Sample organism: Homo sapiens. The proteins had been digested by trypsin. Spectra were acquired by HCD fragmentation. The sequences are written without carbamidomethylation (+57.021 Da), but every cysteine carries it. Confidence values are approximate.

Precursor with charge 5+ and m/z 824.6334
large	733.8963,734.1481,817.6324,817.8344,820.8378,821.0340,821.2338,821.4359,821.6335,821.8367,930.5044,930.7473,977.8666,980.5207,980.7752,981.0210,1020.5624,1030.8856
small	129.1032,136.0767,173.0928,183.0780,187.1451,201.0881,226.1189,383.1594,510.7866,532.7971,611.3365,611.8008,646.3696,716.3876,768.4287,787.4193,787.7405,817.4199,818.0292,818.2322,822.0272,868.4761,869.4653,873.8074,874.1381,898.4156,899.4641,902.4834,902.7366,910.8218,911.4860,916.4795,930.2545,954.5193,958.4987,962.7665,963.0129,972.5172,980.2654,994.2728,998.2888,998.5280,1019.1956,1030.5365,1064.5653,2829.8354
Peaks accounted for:
y1-H2O	129.1032
imm Y	136.0767
a2	173.0928
b2-H2O	183.0780
b2	201.0881
b4-H2O	383.1594
y9^2	532.7971
y5	611.3365
y11^2	646.3696
y20^3	787.4193
precursor-H2O^5	821.0340
precursor-NH3^5	821.2338
y7-NH3	821.4359
y22^3	874.1381
b8-H2O	898.4156
y24^3	954.5193
b27^3	1019.1956
precursor^4	1030.5365
y27^3	1030.8856
y9	1064.5653
Best match: EAAEIMRDIGTAIQFLHSHN[+0.9840]IAHRDVKPENLLYTSK
Match probability: 25%
Not ruled out: EAAEIMRDIGTAIQFLHSHNIAHRDVKPENLLYTSK at M+1 20%; EAAEIMRDIGTAIQ[+0.9840]FLHSHNIAHRDVKPENLLYTSK 15%
Observed mass: 4118.131 Da